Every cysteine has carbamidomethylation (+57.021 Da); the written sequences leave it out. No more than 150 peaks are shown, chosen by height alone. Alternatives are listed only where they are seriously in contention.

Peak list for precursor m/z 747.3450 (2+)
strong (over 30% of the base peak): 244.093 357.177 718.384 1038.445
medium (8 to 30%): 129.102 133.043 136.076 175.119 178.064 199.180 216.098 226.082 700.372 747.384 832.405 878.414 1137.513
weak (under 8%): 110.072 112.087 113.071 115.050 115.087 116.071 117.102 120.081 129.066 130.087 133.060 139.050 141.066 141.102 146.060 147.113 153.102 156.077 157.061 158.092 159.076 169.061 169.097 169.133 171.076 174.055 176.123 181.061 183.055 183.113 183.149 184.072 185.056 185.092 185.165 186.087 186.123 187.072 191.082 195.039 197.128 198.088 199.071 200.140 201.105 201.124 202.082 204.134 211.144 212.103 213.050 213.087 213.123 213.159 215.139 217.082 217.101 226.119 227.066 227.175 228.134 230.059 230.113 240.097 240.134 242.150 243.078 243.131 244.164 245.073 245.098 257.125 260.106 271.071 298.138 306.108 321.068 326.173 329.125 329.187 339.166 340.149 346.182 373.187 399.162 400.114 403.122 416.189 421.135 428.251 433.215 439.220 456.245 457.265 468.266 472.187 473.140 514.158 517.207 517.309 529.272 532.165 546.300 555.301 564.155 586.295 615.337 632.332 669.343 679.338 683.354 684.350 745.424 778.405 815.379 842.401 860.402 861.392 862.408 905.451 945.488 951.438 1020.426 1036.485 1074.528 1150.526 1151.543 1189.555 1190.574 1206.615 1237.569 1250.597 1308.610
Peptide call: NAASNMCLDTLQR
P(correct): 0.90
Not ruled out: none in contention
PTMs: only the fixed ones; Chemical formula: C58H100N20O22S2; Calculated mass: 1492.6762 Da; Explained intensity: 10%; Cleavages seen: 9 of 12; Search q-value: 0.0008; Neutral mass: 1492.675 Da; Residues whose order the peaks leave open: N1-A2, T10-Q12
Peak identities:
112.087: immonium R-NH3
133.043: immonium C(cam)
158.092: a2
169.061: b2-NH3
175.119: y1
176.123: y1 isotope
186.087: b2
240.097: b3-NH3
257.125: b3
517.309: y4
632.332: y5
745.424: y6
905.451: y7
1036.485: y8
1150.526: y9
1237.569: y10
1308.610: y11

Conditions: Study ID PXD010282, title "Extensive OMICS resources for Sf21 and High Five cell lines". Species listed for the study: Spodoptera frugiperda and Trichoplusia ni. Conditions of this sample: strain: Sf21; material: cells; extract: tryptic peptides, high pH reversed-phase prefractionated; method: MaxQuant Andromeda peak list, HCD FTMS. Proteolysis: trypsin. Charge deconvolution was applied to those fragments whose charge was readable.